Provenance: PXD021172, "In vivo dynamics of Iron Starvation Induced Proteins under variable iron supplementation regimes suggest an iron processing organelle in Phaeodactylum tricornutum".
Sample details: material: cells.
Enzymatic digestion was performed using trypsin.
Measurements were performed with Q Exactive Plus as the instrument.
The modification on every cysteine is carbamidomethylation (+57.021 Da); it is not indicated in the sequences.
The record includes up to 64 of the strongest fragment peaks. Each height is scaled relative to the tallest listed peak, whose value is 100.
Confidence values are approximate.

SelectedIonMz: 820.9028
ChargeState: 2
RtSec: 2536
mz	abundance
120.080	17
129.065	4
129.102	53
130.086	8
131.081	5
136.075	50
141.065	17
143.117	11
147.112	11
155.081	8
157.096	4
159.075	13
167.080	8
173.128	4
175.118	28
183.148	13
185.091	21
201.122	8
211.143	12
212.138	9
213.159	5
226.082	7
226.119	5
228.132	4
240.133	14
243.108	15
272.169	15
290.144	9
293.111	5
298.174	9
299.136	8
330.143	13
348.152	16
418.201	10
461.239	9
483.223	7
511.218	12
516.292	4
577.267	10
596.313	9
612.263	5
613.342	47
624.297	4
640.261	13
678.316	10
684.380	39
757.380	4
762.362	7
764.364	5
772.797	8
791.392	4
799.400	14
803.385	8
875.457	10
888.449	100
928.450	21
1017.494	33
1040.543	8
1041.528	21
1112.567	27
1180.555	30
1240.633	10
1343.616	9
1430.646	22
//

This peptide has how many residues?
It contains 14 residues.

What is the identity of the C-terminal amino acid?
It is arginine (R).

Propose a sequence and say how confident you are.
IPSYYEPLTSNNSR
Estimated confidence: 0.99

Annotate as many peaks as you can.
136.075 [imm(Y)], 175.118 [y1], 183.148 [a2], 211.143 [b2], 298.174 [b3], 330.143 [int. PSY-H2O], 348.152 [int. PSY], 461.239 [b4], 511.218 [int. PSYY], 577.267 [y5], 624.297 [b5], 640.261 [int. PSYYE], 678.316 [y6], 791.392 [y7], 888.449 [y8], 1017.494 [y9], 1180.555 [y10], 1343.616 [y11], 1430.646 [y12]
Probably mixed in: SANQQALEDAPPFPR (2+, m/z 820.90): 159.075 [b2], 272.169 [y2], 516.292 [y4], 613.342 [y5], 684.380 [y6], 799.400 [y7], 928.450 [y8], 1041.528 [y9], 1112.567 [y10], 1240.633 [y11]